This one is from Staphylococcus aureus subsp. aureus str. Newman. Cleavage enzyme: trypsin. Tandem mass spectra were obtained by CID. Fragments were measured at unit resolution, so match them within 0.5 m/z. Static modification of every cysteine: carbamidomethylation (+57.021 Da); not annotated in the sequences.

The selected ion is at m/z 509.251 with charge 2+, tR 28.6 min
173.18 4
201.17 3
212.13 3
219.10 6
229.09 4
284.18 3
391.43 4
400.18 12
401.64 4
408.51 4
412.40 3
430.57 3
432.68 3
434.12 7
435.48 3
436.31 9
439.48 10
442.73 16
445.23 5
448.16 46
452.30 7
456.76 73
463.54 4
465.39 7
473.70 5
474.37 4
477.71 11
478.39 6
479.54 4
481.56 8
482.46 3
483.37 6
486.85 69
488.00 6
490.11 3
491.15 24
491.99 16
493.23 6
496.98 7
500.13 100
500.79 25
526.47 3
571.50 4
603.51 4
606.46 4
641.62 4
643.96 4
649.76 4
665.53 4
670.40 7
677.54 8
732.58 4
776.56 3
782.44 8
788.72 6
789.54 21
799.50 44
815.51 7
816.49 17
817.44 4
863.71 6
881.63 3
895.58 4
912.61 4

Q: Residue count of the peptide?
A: Residue count: 9.

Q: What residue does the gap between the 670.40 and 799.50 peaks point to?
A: The gap comes to 129.10. The residue that fits is glutamate (E), residue mass 129.04.

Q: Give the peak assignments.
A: 219.10 is y2 | 603.51 is y5 | 732.58 is y6 | 789.54 is y7 | 229.09 is b2 | 571.50 is b5 | 670.40 is b6 | 799.50 is b7 | 400.18 is b7++ | 912.61 is b8 | 456.76 is b8++ | 212.13 is b2-NH3 | 782.44 is b7-NH3 | 895.58 is b8-NH3 | 500.13 is precursor-H2O++

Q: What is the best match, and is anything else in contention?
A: NNGERVEIS
Conf.: very strong, 99%

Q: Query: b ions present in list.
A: b2, b5, b6, b7 and b8.